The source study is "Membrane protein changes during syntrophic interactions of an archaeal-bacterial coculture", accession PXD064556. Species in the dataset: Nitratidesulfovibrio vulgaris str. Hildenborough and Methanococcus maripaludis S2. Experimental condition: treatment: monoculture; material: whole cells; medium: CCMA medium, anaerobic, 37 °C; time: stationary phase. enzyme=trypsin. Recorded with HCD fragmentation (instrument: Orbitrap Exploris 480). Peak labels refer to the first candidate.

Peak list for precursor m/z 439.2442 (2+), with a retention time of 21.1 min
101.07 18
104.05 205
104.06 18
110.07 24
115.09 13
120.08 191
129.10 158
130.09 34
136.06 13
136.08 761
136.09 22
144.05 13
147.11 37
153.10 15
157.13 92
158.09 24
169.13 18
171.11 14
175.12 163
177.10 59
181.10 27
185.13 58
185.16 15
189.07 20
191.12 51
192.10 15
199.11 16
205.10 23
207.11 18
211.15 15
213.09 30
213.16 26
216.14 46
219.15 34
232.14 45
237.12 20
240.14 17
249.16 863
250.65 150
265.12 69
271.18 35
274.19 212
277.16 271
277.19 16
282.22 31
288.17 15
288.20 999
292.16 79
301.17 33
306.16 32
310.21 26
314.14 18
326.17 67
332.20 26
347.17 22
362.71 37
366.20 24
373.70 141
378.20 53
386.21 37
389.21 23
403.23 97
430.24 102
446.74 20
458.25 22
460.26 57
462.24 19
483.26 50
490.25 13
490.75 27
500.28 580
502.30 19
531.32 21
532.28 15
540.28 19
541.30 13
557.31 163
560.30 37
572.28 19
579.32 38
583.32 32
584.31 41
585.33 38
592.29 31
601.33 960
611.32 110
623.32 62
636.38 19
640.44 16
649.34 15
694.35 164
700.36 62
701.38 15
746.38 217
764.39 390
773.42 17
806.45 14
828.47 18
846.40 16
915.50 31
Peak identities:
136.08  immonium Y
158.09  y1-NH3
171.11  int(TP-CO)
175.12  y1
181.10  int(TP-H2O)
199.11  int(TP)
213.09  int(PD)
237.12  int(YT-CO)
249.16  a2
250.65  y4²⁺
265.12  int(YT)
271.18  y2-NH3
277.16  b2
288.20  y2
292.16  y5-H2O²⁺
301.17  y5²⁺
314.14  int(TPD)
326.17  int(PDL)
373.70  y6-H2O²⁺
378.20  b3
386.21  y3-NH3
403.23  y3
430.24  parent-H2O²⁺
483.26  y4-NH3
500.28  y4
583.32  y5-H2O
584.31  y5-NH3
601.33  y5
746.38  y6-H2O
764.39  y6
Best hit: LYTPDLR [0.99]
Elemental formula: C40H64N10O12; Precursor error: +3.8 ppm; Share of listed intensity explained: 69%; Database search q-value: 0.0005; Taxon: Methanococcus maripaludis; Observed mass: 876.474 Da